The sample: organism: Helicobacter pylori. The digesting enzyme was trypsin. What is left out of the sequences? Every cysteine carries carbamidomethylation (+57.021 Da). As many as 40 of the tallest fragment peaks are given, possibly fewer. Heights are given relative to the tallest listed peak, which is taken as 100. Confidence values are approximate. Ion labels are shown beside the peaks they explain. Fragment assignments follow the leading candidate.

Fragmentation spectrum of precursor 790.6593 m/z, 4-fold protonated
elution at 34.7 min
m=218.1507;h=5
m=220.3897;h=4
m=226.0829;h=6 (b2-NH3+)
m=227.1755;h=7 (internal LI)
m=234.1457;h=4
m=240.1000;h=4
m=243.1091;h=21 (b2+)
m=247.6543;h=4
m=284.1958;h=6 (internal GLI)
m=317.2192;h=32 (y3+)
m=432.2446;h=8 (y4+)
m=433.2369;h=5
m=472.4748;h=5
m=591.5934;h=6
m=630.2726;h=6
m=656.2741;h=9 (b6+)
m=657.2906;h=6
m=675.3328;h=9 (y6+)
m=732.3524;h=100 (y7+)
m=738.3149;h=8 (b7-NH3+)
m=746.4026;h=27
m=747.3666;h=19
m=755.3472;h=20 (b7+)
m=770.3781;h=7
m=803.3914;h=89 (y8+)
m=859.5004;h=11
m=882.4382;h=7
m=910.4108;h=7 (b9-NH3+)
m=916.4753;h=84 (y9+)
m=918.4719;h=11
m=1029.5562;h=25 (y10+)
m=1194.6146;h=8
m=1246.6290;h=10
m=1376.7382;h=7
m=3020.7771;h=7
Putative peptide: NQQGNNVATLINAHLNNGSGLIIAGNEDGIK (45%); alternatively NQQGNNVATIINAHLNNGSGLIIAGNEDGIK (45%)
Observed mass: 3158.608 Da